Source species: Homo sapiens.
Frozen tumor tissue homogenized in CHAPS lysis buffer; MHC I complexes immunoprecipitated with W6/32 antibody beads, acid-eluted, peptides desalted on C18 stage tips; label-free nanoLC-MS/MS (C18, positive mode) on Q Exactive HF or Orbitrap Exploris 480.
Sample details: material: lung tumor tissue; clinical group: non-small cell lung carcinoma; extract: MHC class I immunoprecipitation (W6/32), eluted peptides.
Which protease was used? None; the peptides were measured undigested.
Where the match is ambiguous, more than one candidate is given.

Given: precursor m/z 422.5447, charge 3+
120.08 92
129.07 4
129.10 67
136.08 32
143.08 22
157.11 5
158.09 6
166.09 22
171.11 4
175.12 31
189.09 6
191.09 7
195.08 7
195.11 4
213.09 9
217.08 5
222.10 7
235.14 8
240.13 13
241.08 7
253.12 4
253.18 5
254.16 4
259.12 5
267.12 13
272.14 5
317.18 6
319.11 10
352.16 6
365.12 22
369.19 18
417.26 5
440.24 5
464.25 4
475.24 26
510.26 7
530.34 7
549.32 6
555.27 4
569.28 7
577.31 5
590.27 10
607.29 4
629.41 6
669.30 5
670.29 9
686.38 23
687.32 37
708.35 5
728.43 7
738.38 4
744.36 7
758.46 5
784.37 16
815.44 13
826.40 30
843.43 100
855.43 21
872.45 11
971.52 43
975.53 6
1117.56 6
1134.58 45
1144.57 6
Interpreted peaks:
mz,ion
120.08,imm. F
1134.58,y8
971.52,y7
136.08,imm. Y
175.12,y1
826.40,b6
855.43,y6-NH3
267.12,a2
872.45,y6
569.28,y4
1117.56,y8-NH3
158.09,y1-NH3
157.11,y1-H2O
440.24,y3
708.35,y5-NH3
Assignment: MYVFREHQR (0.99)
Mods: none; Formula: C56H84N18O14S; Monoisotopic mass: 1264.6135 Da; Share of listed intensity explained: 37%; Cleavages seen: 6 of 8; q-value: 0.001; From protein: Intercellular adhesion molecule 3 (ICAM3, P32942); Residues: 507-515; Taxon: Homo sapiens